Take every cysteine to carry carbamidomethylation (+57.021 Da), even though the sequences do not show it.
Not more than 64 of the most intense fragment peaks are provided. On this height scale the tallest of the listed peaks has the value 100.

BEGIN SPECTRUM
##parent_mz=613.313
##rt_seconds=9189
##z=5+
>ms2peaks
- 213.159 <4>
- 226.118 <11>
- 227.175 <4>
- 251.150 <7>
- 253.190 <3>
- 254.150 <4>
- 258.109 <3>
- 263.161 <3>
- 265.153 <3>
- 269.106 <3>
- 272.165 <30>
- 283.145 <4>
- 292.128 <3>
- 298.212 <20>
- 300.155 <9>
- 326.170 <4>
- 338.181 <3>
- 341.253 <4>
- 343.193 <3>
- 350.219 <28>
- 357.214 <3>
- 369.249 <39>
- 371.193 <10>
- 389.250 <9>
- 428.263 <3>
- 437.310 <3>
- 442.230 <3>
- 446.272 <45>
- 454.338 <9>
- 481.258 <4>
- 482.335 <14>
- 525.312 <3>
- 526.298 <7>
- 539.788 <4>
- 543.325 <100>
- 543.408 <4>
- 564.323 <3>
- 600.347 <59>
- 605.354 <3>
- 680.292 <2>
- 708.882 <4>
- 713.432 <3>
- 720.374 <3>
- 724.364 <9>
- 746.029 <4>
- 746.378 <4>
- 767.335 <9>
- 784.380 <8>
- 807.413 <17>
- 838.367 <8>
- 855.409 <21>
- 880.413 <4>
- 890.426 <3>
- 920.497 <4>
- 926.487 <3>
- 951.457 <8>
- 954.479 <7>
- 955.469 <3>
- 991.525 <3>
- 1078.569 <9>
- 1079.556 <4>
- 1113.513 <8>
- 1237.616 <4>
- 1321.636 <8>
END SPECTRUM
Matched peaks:
| m/z | ion |
|---|---|
| 543.325 | y5 |
| 600.347 | y6 |
| 446.272 | y4 |
| 272.165 | y5²⁺ |
| 350.219 | b3 |
| 389.250 | y3 |
| 1113.513 | b10 |
| 526.298 | y5-NH3 |
| 251.150 | internal-LH |
| 227.175 | internal-LL |
| 481.258 | b4 |
| 213.159 | b2 |
| 746.029 | b19³⁺ |
| 525.312 | y5-H2O |
| 263.161 | y5-H2O²⁺ |
| 292.128 | internal-YQ |
| 428.263 | y4-H2O |
| 269.106 | internal-HM |
| 713.432 | y7 |
| 338.181 | internal-LSH |
| 357.214 | y7²⁺ |
Assignment: VLHMNTGSCLPHLLSHFYQNLGPGTIR 90%
PTMs: only the fixed ones; Theoretical neutral mass: 3061.5379 Da; Backbone bonds with an ion: 10 of 26; Residues whose order the peaks leave open: V1-L2, N5-L10, P11-Q19, T25-R27

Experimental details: Protein cleavage by trypsin. Instrument for these spectra: Q Exactive Plus.